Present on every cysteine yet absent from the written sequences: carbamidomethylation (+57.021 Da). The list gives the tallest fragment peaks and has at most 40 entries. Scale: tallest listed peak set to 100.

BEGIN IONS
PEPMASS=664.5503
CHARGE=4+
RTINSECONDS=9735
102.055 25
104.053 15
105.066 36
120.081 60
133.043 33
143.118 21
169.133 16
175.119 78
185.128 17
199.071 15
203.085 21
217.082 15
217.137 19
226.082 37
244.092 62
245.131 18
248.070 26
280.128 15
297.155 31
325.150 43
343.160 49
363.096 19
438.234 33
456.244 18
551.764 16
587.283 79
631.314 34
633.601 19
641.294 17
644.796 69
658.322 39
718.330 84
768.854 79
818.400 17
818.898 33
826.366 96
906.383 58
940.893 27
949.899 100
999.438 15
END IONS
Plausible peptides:
* ENVLMAVSCDTFDAAREDINNDR - 99%
Elemental formula: C107H171N33O42S2 | Theoretical neutral mass: 2654.1701 Da | Intensity explained: 88% | Cleavages seen: 14 of 22 | Neutral mass: 2654.172 Da | Order taken from the database: E1-N2, D13-A14, A15-D18, I19-D22
Explained peaks: y1 175.119; y5 631.314; y9(2+) 551.764; y11(2+) 644.796; y12(2+) 718.330; y13(2+) 768.854; y14(2+) 826.366; y15(2+) 906.383; y16(2+) 949.899; y16(3+) 633.601; y17(2+) 999.438; b2 244.092; b3 343.160; b4 456.244; b5 587.283; b6 658.322; y16-H2O(2+) 940.893; b2-H2O 226.082; b3-H2O 325.150; b4-H2O 438.234; b6-NH3 641.294; a1 102.055; int DT-H2O 199.071; int MA 203.085; int DT 217.082; int LM-CO 217.137; int LM 245.131; int SC 248.070; int SCD 363.096; immonium M 104.053; immonium F 120.081; immonium C(cam) 133.043

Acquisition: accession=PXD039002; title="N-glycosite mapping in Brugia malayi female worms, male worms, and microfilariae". The sample is from Brugia malayi. Conditions of this sample: material: whole worms; time: adult male; treatment: PNGase F deglycosylation in 18O water; extract: total tryptic peptides (no enrichment). Proteolytic enzyme: trypsin. Data were collected on Q Exactive.